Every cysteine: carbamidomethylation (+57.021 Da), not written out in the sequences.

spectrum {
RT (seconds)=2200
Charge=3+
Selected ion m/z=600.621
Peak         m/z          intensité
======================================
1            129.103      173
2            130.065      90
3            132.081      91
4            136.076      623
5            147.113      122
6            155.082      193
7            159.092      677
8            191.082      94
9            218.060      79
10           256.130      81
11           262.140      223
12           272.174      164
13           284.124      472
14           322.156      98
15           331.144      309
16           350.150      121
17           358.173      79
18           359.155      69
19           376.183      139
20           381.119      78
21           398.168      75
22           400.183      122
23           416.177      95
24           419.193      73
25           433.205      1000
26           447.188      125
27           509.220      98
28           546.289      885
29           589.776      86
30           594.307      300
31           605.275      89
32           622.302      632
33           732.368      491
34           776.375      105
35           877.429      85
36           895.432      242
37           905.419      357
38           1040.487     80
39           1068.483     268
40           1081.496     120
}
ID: KYCGIPGEYWLGNDK, high
Formula: C82H118N20O24S; Monoisotopic mass: 1798.8349 Da; Matched intensity: 92%; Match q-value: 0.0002; Measured neutral mass: 1798.841 Da
Ion assignments:
433.205: y4
546.289: y5
159.092: imm W
622.302: b5
136.076: imm Y
732.368: y6
284.124: int. PGE
905.419: b8
331.144: int. CGI
594.307: a5
1068.483: b9
895.432: y7
262.140: y2
155.082: int. PG
129.103: y1-H2O
376.183: y3
447.188: int. PGEY
400.183: int. LGND
147.113: y1
350.150: int. YW
1081.496: y9
776.375: b7
322.156: int. YW-CO
509.220: b4
416.177: y4-NH3
605.275: b5-NH3
589.776: y10++
877.429: y7-H2O
1040.487: a9
358.173: y3-H2O
218.060: int. CG
359.155: y3-NH3

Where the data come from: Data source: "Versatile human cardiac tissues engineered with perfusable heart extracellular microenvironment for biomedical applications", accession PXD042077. The sample originates from Sus scrofa domesticus. The sample: material: decellularized heart extracellular matrix hydrogel. enzyme=trypsin. Instrument: Q Exactive HF (fragmentation by HCD).